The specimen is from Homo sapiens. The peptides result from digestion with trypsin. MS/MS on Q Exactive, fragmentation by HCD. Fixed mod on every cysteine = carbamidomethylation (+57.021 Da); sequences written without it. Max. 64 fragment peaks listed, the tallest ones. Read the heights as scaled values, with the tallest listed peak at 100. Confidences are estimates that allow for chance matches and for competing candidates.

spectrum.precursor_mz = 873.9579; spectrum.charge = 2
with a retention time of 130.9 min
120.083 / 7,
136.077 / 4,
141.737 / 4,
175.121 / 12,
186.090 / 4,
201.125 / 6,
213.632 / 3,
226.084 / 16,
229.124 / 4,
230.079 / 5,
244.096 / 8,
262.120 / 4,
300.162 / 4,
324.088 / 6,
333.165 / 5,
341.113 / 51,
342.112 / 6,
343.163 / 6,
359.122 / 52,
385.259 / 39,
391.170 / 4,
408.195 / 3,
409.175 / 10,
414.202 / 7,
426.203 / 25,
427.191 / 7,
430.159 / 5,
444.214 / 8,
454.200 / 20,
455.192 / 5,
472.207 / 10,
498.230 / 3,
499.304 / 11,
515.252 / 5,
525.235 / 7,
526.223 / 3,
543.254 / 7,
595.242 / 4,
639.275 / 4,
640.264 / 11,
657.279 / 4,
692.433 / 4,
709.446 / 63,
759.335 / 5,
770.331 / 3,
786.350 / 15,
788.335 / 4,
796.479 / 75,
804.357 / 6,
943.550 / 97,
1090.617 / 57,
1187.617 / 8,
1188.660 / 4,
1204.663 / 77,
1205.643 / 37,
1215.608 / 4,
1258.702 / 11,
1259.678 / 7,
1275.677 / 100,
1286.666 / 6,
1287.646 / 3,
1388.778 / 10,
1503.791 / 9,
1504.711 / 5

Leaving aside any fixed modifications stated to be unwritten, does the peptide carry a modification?
Modifications to report: none.

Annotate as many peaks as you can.
m/z 175.121: y1
m/z 385.259: y3
m/z 499.304: y4
m/z 709.446: y6
m/z 796.479: y7
m/z 943.550: y8
m/z 1090.617: y9
m/z 1204.663: y10
m/z 1275.677: y11
m/z 1388.778: y12
m/z 1503.791: y13
m/z 244.096: b2
m/z 359.122: b3
m/z 472.207: b4
m/z 543.254: b5
m/z 657.279: b6
m/z 804.357: b7
m/z 1187.617: y10-NH3
m/z 226.084: b2-H2O
m/z 341.113: b3-H2O
m/z 454.200: b4-H2O
m/z 525.235: b5-H2O
m/z 526.223: b5-NH3
m/z 639.275: b6-H2O
m/z 640.264: b6-NH3
m/z 786.350: b7-H2O
m/z 444.214: a4
m/z 515.252: a5
m/z 186.090: internal AN
m/z 230.079: internal ND
m/z 262.120: internal NF
m/z 343.163: internal NDI
m/z 414.202: internal NDIA
m/z 120.083: imm(F)

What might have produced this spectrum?
1. ENDIANFFSPLNPIR, confident, 99%